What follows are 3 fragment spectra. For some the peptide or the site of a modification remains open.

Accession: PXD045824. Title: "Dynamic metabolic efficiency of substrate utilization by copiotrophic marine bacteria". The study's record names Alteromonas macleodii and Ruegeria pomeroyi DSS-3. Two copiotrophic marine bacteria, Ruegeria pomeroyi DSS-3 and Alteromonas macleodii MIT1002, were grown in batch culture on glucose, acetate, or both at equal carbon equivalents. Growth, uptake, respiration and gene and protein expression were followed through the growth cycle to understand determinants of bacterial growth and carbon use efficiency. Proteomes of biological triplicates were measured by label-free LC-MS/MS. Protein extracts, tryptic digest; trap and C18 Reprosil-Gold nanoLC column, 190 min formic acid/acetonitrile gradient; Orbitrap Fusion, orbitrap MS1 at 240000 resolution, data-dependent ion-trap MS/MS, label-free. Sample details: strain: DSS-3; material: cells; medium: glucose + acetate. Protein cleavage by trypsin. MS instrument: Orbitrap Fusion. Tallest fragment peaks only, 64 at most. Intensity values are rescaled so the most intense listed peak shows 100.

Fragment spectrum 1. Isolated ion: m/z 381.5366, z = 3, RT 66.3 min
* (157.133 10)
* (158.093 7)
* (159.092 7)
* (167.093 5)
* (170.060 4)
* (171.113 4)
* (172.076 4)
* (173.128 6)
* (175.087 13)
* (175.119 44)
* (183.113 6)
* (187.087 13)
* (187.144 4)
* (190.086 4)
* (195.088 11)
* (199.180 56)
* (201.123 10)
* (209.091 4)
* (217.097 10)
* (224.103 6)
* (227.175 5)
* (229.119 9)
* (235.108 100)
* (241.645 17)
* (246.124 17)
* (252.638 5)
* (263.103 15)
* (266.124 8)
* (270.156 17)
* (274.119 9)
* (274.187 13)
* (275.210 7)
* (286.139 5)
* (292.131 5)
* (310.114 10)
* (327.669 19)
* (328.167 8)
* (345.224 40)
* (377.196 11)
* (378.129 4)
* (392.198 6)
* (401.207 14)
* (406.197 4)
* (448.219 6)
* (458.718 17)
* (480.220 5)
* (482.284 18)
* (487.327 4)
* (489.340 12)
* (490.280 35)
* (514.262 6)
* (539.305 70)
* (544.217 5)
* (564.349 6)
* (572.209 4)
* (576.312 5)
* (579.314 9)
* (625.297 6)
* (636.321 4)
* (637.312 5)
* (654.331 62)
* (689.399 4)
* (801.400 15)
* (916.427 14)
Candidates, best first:
#1 LIDFDGHAVR | 99%
What each peak is: y1 175.119, y2 274.187, y3 345.224, y4 482.284, y4^2 241.645, y5 539.305, y5^2 270.156, y6 654.331, y6^2 327.669, y7 801.400, y7^2 401.207, y8 916.427, y8^2 458.718, b2 227.175, y1-NH3 158.093, y6-H2O 636.321, y7-H2O^2 392.198, a2 199.180, internal-GH-CO 167.093, internal-AV 171.113, internal-GH 195.088, internal-ID-CO 201.123, internal-ID 229.119, internal-DF-CO 235.108, internal-DF 263.103, internal-GHA 266.124, internal-DGH 310.114, internal-DFD 378.129

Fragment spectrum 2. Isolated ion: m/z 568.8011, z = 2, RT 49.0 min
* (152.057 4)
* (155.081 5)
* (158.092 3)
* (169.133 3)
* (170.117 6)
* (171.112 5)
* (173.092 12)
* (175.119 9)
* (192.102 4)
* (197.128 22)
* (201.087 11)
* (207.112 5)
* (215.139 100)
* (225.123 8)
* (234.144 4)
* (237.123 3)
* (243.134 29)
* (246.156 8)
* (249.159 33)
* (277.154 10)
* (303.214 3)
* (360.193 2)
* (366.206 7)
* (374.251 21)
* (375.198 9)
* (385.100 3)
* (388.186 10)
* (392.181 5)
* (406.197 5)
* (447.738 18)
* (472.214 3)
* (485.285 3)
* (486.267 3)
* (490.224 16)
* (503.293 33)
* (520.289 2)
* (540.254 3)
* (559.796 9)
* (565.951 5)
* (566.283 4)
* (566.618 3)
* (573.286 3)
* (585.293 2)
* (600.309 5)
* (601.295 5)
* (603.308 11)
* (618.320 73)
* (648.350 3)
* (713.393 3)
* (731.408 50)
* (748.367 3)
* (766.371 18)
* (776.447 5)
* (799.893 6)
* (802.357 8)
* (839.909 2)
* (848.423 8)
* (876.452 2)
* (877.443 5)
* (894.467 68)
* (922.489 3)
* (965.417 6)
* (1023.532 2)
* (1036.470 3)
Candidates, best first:
#1 EIYLDEARK | 50%
#2 EIYIDEARK | 50%
The I/L forms fit the peaks equally well.
What each peak is (first sequence): y2 303.214, y3 374.251, y4 503.293, y5 618.320, y6 731.408, y6^2 366.206, y7 894.467, y7^2 447.738, b2 243.134, b3 406.197, y4-H2O 485.285, y4-NH3 486.267, y5-H2O 600.309, y5-NH3 601.295, y6-H2O 713.393, y7-H2O 876.452, y7-NH3 877.443, b2-H2O 225.123, b3-H2O 388.186, a2 215.139, precursor-H2O^2 559.796, internal-EA-CO 173.092, internal-EA 201.087, internal-IY-CO 249.159, internal-IY 277.154, internal-YLD 392.181, internal-DEAR 472.214

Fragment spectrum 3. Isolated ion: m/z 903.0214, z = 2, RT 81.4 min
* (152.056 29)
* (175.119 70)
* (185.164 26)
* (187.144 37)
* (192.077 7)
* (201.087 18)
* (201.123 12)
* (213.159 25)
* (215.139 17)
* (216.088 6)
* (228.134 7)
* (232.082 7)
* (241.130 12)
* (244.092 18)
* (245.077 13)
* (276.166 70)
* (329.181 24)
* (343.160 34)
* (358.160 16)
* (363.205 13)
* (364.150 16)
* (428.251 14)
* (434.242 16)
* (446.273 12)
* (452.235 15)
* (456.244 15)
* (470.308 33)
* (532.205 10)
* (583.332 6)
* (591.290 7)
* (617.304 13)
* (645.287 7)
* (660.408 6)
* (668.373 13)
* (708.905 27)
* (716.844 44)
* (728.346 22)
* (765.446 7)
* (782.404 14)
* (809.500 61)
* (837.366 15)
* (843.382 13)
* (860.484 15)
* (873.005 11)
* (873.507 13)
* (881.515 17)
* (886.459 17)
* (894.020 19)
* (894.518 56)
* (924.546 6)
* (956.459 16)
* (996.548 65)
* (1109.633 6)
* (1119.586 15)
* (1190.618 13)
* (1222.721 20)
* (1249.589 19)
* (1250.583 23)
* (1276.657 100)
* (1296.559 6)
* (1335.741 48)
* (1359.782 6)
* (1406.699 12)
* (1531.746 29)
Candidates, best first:
#1 IVTRPLSNDILHGITR | 99%
What each peak is: y1 175.119, y2 276.166, y4 446.273, y5 583.332, y7 809.500, y12 1335.741, y12^2 668.373, b2 213.159, b4 470.308, b8 881.515, b9 996.548, b10 1109.633, b11 1222.721, b12 1359.782, b13^2 708.905, b14^2 765.446, a2 185.164, precursor-H2O^2 894.020, precursor-NH3^2 894.518, internal-IT-CO 187.144, internal-VT 201.123, internal-IT 215.139, internal-NDI 343.160, internal-NDIL 456.244